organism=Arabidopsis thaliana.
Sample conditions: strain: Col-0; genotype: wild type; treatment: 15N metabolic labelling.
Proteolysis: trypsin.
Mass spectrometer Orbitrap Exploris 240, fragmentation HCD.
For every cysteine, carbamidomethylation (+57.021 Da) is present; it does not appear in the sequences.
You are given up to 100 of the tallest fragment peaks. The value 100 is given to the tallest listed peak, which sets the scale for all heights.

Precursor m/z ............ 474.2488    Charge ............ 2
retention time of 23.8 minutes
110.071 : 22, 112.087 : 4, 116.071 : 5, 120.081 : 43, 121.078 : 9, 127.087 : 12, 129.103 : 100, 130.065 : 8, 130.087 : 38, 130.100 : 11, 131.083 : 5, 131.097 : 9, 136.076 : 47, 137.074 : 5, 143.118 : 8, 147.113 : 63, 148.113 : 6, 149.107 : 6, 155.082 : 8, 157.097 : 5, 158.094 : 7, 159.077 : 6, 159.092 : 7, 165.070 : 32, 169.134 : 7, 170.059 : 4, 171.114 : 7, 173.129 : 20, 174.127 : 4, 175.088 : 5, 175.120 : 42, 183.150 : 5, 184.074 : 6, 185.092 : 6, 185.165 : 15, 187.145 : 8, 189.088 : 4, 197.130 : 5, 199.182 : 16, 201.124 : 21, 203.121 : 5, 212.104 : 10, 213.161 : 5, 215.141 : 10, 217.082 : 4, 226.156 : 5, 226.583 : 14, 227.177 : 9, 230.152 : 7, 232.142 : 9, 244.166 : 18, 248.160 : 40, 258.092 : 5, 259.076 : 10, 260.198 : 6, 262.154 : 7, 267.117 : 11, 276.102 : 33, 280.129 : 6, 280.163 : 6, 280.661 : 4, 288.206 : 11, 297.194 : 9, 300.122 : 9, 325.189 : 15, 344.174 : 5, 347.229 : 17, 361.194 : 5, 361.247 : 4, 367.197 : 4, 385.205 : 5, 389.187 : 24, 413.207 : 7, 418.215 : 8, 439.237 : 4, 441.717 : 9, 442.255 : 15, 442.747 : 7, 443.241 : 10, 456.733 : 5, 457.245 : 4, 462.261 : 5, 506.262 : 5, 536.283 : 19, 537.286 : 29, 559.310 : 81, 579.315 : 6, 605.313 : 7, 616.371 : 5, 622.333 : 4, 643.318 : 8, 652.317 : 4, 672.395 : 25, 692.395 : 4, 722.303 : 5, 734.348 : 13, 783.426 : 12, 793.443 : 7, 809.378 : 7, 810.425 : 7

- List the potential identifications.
  M(ox)QIPDSLK
Chance of being right: 0.99

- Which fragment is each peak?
  y1-H2O 129.103
y5 559.310
y1 147.113
y1-NH3 130.087
b2 276.102
y6 672.395
b3 389.187
y3 347.229
b3-CH4SO 325.189
y7-NH3 783.426
b2-CH4SO 212.104
b2-NH3 259.076
internal-PDS 300.122
internal-IPDS 413.207
y2 260.198
y4 462.261
a3 361.194
b2-H2O 258.092

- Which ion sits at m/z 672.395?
  m/z 672.395 is y6: the last 6 residues (IPDSLK), charge 1+.

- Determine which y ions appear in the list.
  y1, y2, y3, y4, y5 and y6.